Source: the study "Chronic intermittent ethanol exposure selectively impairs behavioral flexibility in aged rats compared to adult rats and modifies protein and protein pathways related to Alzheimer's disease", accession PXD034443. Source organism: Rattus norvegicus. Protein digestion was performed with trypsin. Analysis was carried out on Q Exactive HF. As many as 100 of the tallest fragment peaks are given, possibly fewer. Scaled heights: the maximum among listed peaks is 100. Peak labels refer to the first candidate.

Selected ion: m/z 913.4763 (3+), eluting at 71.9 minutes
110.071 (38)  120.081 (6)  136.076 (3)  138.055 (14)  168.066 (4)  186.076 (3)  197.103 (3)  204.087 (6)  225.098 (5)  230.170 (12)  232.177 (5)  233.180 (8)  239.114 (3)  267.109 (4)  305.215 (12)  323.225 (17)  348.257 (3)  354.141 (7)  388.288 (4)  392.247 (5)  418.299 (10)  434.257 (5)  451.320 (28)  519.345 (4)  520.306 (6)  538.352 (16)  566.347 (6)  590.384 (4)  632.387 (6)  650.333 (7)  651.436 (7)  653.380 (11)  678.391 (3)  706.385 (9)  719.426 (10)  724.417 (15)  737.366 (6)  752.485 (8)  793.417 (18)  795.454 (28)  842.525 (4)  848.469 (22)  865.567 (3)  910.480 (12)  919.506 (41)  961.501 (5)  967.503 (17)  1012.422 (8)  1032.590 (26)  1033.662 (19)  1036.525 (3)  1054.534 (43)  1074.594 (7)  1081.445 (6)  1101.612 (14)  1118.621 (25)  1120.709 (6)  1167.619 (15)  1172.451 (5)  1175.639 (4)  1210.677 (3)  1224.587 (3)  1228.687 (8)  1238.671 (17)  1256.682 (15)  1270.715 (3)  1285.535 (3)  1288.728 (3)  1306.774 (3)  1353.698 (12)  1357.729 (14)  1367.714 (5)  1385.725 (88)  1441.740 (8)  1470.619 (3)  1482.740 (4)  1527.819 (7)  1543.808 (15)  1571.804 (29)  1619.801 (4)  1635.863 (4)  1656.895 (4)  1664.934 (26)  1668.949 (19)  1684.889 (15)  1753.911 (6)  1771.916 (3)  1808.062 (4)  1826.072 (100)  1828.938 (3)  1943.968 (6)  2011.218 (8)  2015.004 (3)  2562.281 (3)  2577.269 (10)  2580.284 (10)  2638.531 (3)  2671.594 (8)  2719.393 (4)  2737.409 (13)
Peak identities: 451.320 y1 +K[TMTpro] | 566.347 y2 +D | 653.380 y3 +S | 724.417 y4 +A | 795.454 y5 +A | 910.480 y6 +N[Deamidated] | 967.503 y7 +G | 1054.534 y8 +S | 1167.619 y9 +I | 1353.698 y10 +W | 1482.740 y11 +E | 1619.801 y12 +H | 418.299 b1 +[TMTpro]-I | 519.345 b2 +T | 590.384 b3 +A | 719.426 b4 +E | 848.469 b5 +E | 919.506 b6 +A | 1032.590 b7 +I | 1256.682 b9 +SH | 1385.725 b10 +E | 1571.804 b11 +W | 1684.889 b12 +I | 1771.916 b13 +S | 1828.938 b14 +G | 1943.968 b15 +N[Deamidated] | 2015.004 b16 +A | 1036.525 y8-H2O | 1101.612 b8-H2O | 1238.671 b9-H2O | 1367.714 b10-H2O | 1753.911 b13-H2O | 1228.687 a9 | 1357.729 a10 | 1543.808 a11 | 1656.895 a12 | 197.103 internal SH-CO | 225.098 internal SH | 239.114 internal HE-CO | 267.109 internal HE | 354.141 internal SHE | 110.071 Imm-H | 305.215 intact tag
Possible peptides:
1. [TMTpro]-ITAEEAISHEWISGN[Deamidated]AASDK[TMTpro] [99%]
Theoretical neutral mass: 2737.4056 Da
Error: +0.5 ppm
Cleavages seen: 19 of 19
Protein: CaM kinase-like vesicle-associated protein (Camkv, Q63092)
Neutral mass: 2737.407 Da